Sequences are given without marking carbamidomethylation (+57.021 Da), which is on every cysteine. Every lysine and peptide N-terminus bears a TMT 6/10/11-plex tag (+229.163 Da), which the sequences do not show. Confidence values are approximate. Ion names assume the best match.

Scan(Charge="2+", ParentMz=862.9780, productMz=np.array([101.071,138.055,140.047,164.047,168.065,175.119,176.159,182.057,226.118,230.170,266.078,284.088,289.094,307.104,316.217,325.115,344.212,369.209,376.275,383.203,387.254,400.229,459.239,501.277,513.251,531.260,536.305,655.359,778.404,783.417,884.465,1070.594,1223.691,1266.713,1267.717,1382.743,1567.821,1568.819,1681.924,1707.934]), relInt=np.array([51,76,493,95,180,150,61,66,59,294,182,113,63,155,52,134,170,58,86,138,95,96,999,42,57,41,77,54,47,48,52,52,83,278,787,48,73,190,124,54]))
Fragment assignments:
y1 +R	175.119
y3 +PQ	400.229
y4 +T	501.277
y10	1070.594
y12 +PV	1266.713
b1 +N	344.212
b2 +D	459.239
b4 +PV	655.359
b6 +GA	783.417
b7 +T	884.465
y3-NH3	383.203
a1	316.217
imm(Q)	101.071
intact tag	230.170
Peptide call: NDPVGATIQVTPQR
Assignment confidence: very strong, 99%
Mods: only the fixed ones
Precursor mass error: -0.3 ppm
Backbone bonds with an ion: 8 of 13
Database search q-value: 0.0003
Protein: Integrin beta (NEMVEDRAFT_v1g91193, A7RRW0)
Organism: Nematostella vectensis

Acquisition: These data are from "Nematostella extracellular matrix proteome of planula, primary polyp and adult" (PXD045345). Sampled organism(s): Nematostella vectensis. The sample: material: decellularized mesoglea (extracellular matrix). Protein digestion was performed with trypsin. The data come from Q Exactive.